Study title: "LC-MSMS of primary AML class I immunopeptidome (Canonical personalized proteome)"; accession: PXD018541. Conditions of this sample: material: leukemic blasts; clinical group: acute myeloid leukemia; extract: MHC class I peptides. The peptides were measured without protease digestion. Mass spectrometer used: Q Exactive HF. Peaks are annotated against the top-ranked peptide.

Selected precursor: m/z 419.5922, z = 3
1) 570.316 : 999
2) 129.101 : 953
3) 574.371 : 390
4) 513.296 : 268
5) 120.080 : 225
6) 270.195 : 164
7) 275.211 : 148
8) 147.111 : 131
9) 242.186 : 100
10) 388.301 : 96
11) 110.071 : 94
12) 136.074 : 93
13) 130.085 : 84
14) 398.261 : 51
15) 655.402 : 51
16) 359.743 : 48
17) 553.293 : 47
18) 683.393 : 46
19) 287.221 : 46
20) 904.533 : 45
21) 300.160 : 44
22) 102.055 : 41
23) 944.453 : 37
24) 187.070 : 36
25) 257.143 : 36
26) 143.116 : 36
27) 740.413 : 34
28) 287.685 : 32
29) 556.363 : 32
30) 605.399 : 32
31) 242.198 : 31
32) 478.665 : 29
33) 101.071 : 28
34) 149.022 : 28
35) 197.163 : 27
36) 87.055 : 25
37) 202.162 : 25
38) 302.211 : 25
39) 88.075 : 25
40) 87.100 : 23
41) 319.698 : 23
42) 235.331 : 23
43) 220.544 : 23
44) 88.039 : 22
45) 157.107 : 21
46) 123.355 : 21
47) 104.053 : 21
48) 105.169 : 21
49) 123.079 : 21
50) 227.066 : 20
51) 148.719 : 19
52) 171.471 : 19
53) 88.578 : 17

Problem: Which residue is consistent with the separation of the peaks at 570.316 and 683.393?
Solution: Gap 113.077: leucine or isoleucine (L/I), residue mass 113.084.

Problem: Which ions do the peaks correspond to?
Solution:
147.11	y1 +K
275.21	y2 +K
388.30	y3 +L
574.37	y5 +GE
287.69	y5^2
270.20	b2 +RI
398.26	b3 +Q
513.30	b4 +D
257.14	b4^2
570.32	b5 +G
683.39	b6 +L
740.41	b7 +G
129.10	y1-H2O
130.09	y1-NH3
556.36	y5-H2O
553.29	b5-NH3
242.20	a2
655.40	a6
187.07	internal-GE
242.19	internal-LK
300.16	internal-LGE
88.04	imm. D
101.07	imm. Q
102.06	imm. E

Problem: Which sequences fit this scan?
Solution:
1. RIQDGLGELKK 0.99

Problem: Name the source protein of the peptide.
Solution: Cullin-1 (CUL1, Q13616), residues 328 to 338.

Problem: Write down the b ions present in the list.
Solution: b2, b3, b4, b5, b6 and b7.

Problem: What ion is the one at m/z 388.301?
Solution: m/z 388.301: y3, the last 3 residues (LKK), charge 1+.